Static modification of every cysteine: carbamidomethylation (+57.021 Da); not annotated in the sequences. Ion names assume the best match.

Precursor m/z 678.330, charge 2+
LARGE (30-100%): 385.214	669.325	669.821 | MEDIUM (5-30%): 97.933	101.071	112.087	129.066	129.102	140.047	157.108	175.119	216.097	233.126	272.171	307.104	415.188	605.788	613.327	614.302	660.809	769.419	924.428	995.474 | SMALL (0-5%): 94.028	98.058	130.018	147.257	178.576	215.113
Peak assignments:
101.071	a_2
112.087	Imm-R-NH3
129.066	b_2
157.108	y_1-H2O
175.119	y_1
216.097	b_3
272.171	y_2
385.214	y_6 2+
415.188	b_5
605.788	y_11-NH3 2+
614.302	y_11 2+
669.325	p-H2O 2+
669.821	p-NH3 2+
769.419	y_6
995.474	y_9-NH3
Candidate: GASQAGDHFGRPR
Match confidence: confident
Modified residues: none | Calculated monoisotopic mass: 1354.6490 Da | Intensity explained: 78% | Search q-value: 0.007 | Source protein: Transgelin (NEMVEDRAFT_v1g161196, A7RPC0) | Species: Nematostella vectensis | Order taken from the database: G1-A2, Q4-A5, G6-D7, H8-R11

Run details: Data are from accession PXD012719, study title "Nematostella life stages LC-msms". Biological source: Nematostella vectensis. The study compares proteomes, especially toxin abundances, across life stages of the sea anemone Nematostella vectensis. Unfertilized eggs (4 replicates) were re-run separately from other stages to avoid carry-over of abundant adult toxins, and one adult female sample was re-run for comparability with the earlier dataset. Digestion enzyme: trypsin. The peptide ions were fragmented by HCD; the mass spectrometer was Q Exactive.